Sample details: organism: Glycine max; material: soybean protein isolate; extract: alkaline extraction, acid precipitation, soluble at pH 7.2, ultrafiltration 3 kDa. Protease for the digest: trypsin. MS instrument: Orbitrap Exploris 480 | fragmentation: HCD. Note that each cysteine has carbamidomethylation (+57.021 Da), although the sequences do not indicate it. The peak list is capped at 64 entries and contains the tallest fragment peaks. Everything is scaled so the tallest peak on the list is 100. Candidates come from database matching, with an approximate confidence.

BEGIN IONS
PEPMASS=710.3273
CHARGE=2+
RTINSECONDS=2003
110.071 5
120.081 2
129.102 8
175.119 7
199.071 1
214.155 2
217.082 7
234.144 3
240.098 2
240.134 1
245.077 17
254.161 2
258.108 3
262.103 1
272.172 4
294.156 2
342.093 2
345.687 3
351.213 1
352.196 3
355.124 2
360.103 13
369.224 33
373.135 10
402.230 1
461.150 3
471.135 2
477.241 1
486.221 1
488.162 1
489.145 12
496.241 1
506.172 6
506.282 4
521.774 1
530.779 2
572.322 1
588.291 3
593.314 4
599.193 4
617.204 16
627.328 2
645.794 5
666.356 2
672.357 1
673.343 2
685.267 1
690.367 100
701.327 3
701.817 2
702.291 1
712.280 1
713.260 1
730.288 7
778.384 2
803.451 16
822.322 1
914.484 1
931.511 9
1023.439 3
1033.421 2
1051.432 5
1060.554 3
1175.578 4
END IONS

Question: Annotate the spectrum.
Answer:
y(1) +R 175.119
y(2) +P 272.172
y(3) +P 369.224
y(4) +H 506.282
y(5) +S 593.314
y(6) +P 690.367
y(6)++ 345.687
y(7) +I 803.451
y(7)++ 402.230
y(8) +Q 931.511
y(9) +E 1060.554
y(9)++ 530.779
y(10) +D 1175.578
y(10)++ 588.291
b(2) +DE 245.077
b(3) +D 360.103
b(4) +E 489.145
b(5) +Q 617.204
b(6) +I 730.288
b(9) +PSH 1051.432
y(2)-H2O 254.161
y(3)-H2O 351.213
y(3)-NH3 352.196
y(6)-H2O 672.357
y(6)-NH3 673.343
y(8)-NH3 914.484
y(9)-H2O++ 521.774
b(3)-H2O 342.093
b(4)-H2O 471.135
b(5)-H2O 599.193
b(6)-H2O 712.280
b(6)-NH3 713.260
b(9)-H2O 1033.421
a(2) 217.082
a(4) 461.150
a(6) 702.291
a(9) 1023.439
p-H2O++ 701.327
p-NH3++ 701.817
internal-EQ-H2O 240.098
internal-EQ 258.108
internal-DEQ-H2O 355.124
internal-DEQ 373.135
internal-DEQI 486.221
immonium H 110.071

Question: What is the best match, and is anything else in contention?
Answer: DEDEQIPSHPPR [99%]

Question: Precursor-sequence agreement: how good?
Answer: The theoretical value, m/z 710.3286, yields a relative error of -1.8 ppm.

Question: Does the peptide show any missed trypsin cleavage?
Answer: It has none.